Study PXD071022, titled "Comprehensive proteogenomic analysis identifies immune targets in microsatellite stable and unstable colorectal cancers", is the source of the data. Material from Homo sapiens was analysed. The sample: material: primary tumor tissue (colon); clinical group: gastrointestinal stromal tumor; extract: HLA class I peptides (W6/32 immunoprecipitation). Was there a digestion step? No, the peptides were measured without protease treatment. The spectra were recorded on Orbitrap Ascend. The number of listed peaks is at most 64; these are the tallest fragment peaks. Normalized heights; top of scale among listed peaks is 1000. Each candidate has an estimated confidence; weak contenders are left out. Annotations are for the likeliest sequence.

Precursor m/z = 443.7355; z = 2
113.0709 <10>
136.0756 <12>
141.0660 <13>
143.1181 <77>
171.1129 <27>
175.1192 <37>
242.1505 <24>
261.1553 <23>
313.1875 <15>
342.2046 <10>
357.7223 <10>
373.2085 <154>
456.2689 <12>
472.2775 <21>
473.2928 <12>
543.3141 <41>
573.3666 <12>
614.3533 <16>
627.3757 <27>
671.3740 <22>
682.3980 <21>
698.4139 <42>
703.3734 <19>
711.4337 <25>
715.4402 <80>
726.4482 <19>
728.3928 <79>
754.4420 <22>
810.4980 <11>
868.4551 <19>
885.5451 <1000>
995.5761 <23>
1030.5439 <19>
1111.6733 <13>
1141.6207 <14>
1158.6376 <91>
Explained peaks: 373.2085 y3 +PEK | 472.2775 y4 +V | 543.3141 y5 +A | 614.3533 y6 +A | 671.3740 y7 +G | 728.3928 y8 +G | 141.0660 b2-H2O
ID: GTGGAAVPEK, almost certain
Chemical formula: C37H63N11O14
Matched intensity: 17%
Bond coverage: 6 of 9
Protein match: Elongin-A (ELOA, Q14241)
Measured neutral mass: 885.456 Da